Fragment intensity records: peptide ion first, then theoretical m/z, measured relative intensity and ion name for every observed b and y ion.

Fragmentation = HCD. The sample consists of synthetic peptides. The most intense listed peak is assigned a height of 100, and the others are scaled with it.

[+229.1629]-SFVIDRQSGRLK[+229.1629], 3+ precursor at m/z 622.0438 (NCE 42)
317.202 | 38 b(1)
351.745 | 3 y(4)^2
376.276 | 72 y(1)
395.261 | 3 y(5)^2
459.290 | 14 y(6)^2
464.271 | 42 b(2)
474.279 | 16 b(6)^2
489.360 | 42 y(2)
537.341 | 100 y(7)^2
563.339 | 58 b(3)
651.396 | 6 y(9)^2
676.423 | 25 b(4)
688.386 | 9 b(10)^2
700.930 | 5 y(10)^2
702.482 | 5 y(4)
744.928 | 10 b(11)^2
774.465 | 9 y(11)^2
789.514 | 6 y(5)
791.450 | 75 b(5)
917.573 | 15 y(6)

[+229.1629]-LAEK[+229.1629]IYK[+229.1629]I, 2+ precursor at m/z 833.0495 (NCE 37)
343.254 | 100 b(1)
414.291 | 43 b(2)
489.360 | 63 y(2)
543.334 | 29 b(3)
588.873 | 34 b(6)^2
652.423 | 78 y(3)
661.926 | 49 y(7)^2
765.507 | 35 y(4)
767.502 | 78 b(7)^2
900.592 | 59 b(4)
1013.676 | 61 b(5)
1122.765 | 37 y(5)
1176.739 | 35 b(6)
1322.845 | 31 y(7)

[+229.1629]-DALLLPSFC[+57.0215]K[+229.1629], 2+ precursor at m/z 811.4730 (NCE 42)
345.197 | 44 b(1)
376.276 | 17 y(1)
416.234 | 69 b(2)
434.233 | 1 y(5)^2
529.318 | 100 b(3)
536.306 | 17 y(2)
642.402 | 68 b(4)
683.375 | 10 y(3)
755.486 | 18 b(5)
770.407 | 8 y(4)
867.460 | 52 y(5)
980.544 | 9 y(6)
1093.628 | 2 y(7)
1277.749 | 1 y(9)

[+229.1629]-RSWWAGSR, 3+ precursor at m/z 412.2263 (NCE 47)
175.119 | 100 y(1)
193.639 | 44 b(1)^2
237.155 | 15 b(2)^2
262.151 | 10 y(2)
319.172 | 39 y(3)
330.195 | 3 b(3)^2
386.271 | 10 b(1)
390.210 | 93 y(4)
423.235 | 7 b(4)^2
458.753 | 4 b(5)^2
473.303 | 8 b(2)
530.780 | 2 b(7)^2
576.289 | 22 y(5)
659.383 | 6 b(3)
762.368 | 5 y(6)
845.462 | 3 b(4)
849.400 | 5 y(7)

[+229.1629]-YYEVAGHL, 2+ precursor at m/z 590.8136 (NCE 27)
269.161 | 41 y(2)
326.182 | 23 y(3)
393.234 | 5 b(1)
397.219 | 12 y(4)
496.288 | 5 y(5)
525.266 | 100 b(7)^2
556.297 | 3 b(2)
625.330 | 1 y(6)
685.339 | 18 b(3)
784.408 | 20 b(4)
788.394 | 1 y(7)
855.445 | 26 b(5)
912.466 | 80 b(6)

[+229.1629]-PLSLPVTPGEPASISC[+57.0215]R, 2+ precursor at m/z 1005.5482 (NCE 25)
175.119 | 5 y(1)
335.150 | 1 y(2)
422.182 | 4 y(3)
440.307 | 22 b(2)
527.339 | 36 b(3)
535.266 | 1 y(4)
622.298 | 2 y(5)
640.423 | 100 b(4)
737.476 | 2 b(5)
790.388 | 21 y(7)
836.544 | 11 b(6)
937.592 | 19 b(7)
976.452 | 1 y(9)
1073.504 | 15 y(10)
1174.552 | 5 y(11)
1220.709 | 7 b(10)
1370.673 | 22 y(13)
1483.757 | 2 y(14)
1570.789 | 2 y(15)